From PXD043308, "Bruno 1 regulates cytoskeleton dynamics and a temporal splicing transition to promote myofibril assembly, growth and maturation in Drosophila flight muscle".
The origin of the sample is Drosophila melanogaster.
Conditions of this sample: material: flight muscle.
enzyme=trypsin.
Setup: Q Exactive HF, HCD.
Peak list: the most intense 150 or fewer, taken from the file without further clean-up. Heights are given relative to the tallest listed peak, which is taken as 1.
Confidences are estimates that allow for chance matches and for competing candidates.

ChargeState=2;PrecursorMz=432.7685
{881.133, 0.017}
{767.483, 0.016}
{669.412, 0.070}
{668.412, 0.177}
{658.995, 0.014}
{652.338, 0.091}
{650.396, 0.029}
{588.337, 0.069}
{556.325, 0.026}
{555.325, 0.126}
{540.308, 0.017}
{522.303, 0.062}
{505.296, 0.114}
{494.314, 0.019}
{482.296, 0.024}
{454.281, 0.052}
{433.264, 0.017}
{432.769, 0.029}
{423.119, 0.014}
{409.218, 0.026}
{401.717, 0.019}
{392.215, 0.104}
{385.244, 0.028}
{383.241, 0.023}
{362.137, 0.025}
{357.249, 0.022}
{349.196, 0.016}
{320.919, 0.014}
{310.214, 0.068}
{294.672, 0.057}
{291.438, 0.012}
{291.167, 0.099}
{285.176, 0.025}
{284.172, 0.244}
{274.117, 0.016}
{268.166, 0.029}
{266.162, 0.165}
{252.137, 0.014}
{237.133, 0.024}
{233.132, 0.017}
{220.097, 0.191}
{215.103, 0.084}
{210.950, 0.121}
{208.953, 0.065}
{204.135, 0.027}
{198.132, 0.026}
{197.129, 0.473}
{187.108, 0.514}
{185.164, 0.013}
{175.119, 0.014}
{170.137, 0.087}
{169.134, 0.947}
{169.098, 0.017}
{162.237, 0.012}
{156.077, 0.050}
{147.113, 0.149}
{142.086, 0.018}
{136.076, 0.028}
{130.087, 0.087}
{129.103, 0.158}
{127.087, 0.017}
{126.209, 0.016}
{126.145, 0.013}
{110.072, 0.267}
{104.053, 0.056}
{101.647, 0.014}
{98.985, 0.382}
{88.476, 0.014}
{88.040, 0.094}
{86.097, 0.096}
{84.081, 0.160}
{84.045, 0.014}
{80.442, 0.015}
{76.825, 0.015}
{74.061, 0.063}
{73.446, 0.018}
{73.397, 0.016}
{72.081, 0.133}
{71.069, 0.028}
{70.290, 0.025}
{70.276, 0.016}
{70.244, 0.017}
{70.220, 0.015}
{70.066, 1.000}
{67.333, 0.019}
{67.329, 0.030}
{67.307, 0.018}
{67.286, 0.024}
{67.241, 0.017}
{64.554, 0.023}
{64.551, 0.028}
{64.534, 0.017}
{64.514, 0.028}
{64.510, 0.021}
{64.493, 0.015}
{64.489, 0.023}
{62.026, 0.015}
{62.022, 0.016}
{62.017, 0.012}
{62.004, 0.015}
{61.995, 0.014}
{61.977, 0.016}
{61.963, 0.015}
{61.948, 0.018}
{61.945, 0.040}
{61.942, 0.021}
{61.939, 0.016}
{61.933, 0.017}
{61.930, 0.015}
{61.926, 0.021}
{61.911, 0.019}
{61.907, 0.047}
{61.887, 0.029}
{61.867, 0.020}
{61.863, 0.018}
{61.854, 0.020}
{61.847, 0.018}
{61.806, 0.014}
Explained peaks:
70.066,imm(P)
72.081,imm(V)
74.061,imm(T)
84.081,imm(K-NH3)
86.097,imm(L/I)
110.072,imm(H)
129.103,y1-H2O
130.087,y1-NH3
147.113,y1
169.134,a2
170.137,a2+i
197.129,b2
198.132,b2+i
237.133,internal-VH
266.162,y2-H2O
284.172,y2
285.176,y2+i
310.214,b3
383.241,y3
385.244,internal-VITA
409.218,internal-TAVH
432.769,p^2
454.281,y4
482.296,b5
555.325,y5
556.325,y5+i
650.396,y6-H2O
668.412,y6
669.412,y6+i
767.483,y7
ID: PVITAVHK
ID confidence: 99%
Mods: none
Formula: C40H69N11O10
Calculated mass: 863.5229 Da
Intensity explained: 58%
Bond coverage: 7 of 7
Stretches of unproven order: none